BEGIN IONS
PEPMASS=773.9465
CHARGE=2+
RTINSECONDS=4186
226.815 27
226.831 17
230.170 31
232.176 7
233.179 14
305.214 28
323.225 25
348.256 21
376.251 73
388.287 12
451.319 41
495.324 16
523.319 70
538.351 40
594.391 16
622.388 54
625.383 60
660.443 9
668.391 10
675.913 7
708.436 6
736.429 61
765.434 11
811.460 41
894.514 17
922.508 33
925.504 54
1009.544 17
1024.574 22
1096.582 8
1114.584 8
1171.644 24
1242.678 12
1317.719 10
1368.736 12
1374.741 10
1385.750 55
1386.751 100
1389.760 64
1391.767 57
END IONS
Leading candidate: (+304.21)-AFVNWSSK(+304.21) (high, 99%)
Monoisotopic mass: 1545.8801 Da
Precursor mass error: -1.0 ppm
Bonds covered: 7 of 7
Source protein: Uncharacterized protein (Bd2696, Q6MJS3)
Location: 59-66
Species: Bdellovibrio bacteriovorus
Measured neutral mass: 1545.878 Da
Residues whose order the peaks leave open: none
Peaks accounted for:
b1	376.251
b2	523.319
b4	736.429
y3	625.383
b3	622.388
y5	925.504
y1	451.319
y4	811.460
y2	538.351
b5	922.508
tag ion	305.214
y7	1171.644
y6	1024.574
a1	348.256
b6	1009.544
a5	894.514
a3	594.391
a2	495.324
precursor-NH3(2+)	765.434
b7	1096.582
a4	708.436

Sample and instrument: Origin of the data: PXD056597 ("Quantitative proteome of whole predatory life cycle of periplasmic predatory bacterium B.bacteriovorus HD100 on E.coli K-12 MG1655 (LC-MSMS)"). The material is from Bdellovibrio bacteriovorus HD100. Proteins were proteolysed with trypsin. MS instrument: Orbitrap Fusion Lumos.